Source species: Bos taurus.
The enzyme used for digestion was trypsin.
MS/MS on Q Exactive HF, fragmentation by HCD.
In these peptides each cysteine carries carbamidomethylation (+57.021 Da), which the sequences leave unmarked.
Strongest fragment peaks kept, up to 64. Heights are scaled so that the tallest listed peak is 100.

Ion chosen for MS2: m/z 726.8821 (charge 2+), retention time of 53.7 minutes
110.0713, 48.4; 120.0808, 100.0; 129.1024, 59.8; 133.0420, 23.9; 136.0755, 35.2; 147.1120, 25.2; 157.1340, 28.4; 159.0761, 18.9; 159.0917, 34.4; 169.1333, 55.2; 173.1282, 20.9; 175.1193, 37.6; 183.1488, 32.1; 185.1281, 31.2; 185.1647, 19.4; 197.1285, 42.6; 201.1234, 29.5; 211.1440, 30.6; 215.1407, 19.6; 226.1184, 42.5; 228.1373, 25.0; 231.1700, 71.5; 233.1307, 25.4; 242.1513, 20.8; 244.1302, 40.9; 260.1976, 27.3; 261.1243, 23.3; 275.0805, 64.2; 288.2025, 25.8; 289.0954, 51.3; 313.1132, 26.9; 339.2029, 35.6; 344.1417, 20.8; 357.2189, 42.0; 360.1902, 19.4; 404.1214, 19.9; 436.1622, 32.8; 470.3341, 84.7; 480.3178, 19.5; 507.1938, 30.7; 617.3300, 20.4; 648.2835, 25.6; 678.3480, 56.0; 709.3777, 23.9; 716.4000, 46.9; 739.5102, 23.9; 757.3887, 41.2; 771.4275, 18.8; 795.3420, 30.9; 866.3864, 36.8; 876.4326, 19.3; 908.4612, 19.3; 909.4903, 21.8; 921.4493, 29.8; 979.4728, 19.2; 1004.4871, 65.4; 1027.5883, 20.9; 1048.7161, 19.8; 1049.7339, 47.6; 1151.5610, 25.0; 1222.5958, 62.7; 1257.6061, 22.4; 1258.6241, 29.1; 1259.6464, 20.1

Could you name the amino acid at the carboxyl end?
Valine, V.

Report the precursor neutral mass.
The m/z less the proton mass (1.00728), all multiplied by 2, is 1451.750 Da.

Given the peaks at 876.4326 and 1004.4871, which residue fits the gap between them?
Difference 128.0545, in line with glutamine (Q) (residue mass 128.0586).

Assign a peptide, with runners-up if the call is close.
DKLPYVCQFAIV
Posterior probability: 99%

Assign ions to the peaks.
[(120.08, "immonium F"), (133.04, "immonium C(cam)"), (136.08, "immonium Y"), (226.12, "b2-18"), (231.17, "y2"), (244.13, "b2"), (339.20, "b3-18"), (357.22, "b3"), (360.19, "internal-PYV"), (617.33, "b5"), (648.28, "internal-PYVCQ"), (716.40, "b6"), (876.43, "b7"), (1004.49, "b8"), (1151.56, "b9"), (1222.60, "b10")]

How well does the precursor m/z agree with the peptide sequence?
m/z (calc) = 726.8814; error = +0.9 ppm.

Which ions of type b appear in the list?
b2, b3, b5, b6, b7, b8, b9 and b10.

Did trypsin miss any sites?
The sequence shows 1: after K2.